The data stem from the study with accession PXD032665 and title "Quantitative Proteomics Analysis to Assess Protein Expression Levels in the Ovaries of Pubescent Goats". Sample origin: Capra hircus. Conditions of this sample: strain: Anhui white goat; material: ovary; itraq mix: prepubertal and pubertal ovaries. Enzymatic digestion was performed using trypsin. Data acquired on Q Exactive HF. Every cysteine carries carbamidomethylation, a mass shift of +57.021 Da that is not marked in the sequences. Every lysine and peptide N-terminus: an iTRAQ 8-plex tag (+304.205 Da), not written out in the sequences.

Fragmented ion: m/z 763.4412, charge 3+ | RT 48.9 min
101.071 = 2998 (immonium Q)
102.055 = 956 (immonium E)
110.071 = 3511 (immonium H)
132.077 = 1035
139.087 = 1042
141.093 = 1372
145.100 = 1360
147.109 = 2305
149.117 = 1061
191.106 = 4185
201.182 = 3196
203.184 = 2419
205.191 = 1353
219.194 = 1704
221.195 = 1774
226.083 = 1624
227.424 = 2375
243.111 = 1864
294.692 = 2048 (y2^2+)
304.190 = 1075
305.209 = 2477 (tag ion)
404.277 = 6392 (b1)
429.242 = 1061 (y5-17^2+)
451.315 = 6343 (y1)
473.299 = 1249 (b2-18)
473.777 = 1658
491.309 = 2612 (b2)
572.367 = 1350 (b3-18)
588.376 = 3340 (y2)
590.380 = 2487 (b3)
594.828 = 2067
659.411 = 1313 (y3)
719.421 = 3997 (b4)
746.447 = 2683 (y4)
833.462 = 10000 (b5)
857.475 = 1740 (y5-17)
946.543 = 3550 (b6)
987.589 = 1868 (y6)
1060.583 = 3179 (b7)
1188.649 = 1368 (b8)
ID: VSVENINQLLQSAHK
Confidence: very strong
Calculated monoisotopic mass: 2287.3110 Da; Bond coverage: 13 of 14; Order not fixed by the main ion series: L10-Q11